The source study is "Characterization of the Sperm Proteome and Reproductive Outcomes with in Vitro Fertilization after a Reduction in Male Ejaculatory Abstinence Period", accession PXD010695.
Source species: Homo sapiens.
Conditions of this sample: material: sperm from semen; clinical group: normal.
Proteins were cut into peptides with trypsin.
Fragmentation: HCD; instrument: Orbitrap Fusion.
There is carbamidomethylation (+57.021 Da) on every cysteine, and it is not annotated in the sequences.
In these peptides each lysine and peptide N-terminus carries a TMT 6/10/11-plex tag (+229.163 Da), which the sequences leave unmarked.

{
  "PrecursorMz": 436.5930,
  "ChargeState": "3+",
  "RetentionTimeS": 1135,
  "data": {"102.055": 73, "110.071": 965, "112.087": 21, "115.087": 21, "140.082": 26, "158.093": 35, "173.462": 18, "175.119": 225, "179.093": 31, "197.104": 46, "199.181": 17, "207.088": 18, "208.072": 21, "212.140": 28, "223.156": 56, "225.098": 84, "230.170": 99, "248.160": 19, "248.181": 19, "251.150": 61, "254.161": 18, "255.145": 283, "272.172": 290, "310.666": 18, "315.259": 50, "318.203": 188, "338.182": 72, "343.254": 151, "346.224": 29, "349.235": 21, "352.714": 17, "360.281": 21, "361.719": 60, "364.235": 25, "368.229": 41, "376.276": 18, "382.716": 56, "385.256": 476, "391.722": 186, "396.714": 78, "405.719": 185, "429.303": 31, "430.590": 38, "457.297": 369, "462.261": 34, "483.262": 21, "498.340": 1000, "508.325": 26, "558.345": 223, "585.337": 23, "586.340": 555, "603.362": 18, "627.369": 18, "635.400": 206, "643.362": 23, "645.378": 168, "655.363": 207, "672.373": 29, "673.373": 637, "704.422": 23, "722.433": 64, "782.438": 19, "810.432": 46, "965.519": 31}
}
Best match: LNESHLLPR (near certain, 99%)
PTMs: only the fixed ones
Chemical formula: C55[13C]4H99N16[15N]O16
Calculated monoisotopic mass: 1306.7560 Da
Matched intensity: 91%
Cleavages seen: 8 of 8
Source protein: Septin-12 (SEPTIN12, Q8IYM1)
Residues: 315-323
Protein's organism: Homo sapiens
Precursor neutral mass: 1306.757 Da
Annotation:
| m/z | ion |
|---|---|
| 102.055 | E immonium |
| 110.071 | H immonium |
| 112.087 | R-NH3 immonium |
| 158.093 | y1-NH3+ |
| 175.119 | y1+ |
| 197.104 | internal SH-CO |
| 207.088 | internal SH-H2O |
| 223.156 | internal HL-CO |
| 225.098 | internal SH |
| 230.170 | cleaved tag |
| 251.150 | internal HL |
| 254.161 | y2-H2O+ |
| 255.145 | y2-NH3+ |
| 272.172 | y2+ |
| 315.259 | a1+ |
| 318.203 | y5++ |
| 338.182 | internal SHL |
| 343.254 | b1+ |
| 352.714 | y6-H2O++ |
| 361.719 | y6++ |
| 364.235 | internal HLL |
| 368.229 | y3-NH3+ |
| 385.256 | y3+ |
| 396.714 | b5-H2O++ |
| 405.719 | b5++ |
| 429.303 | a2+ |
| 430.590 | prec-H2O+++ |
| 457.297 | b2+ |
| 462.261 | b6++ |
| 483.262 | y8++ |
| 498.340 | y4+ |
| 558.345 | a3+ |
| 586.340 | b3+ |
| 635.400 | y5+ |
| 645.378 | a4+ |
| 655.363 | b4-H2O+ |
| 673.373 | b4+ |
| 704.422 | y6-H2O+ |
| 722.433 | y6+ |
| 782.438 | a5+ |
| 810.432 | b5+ |
| 965.519 | y8+ |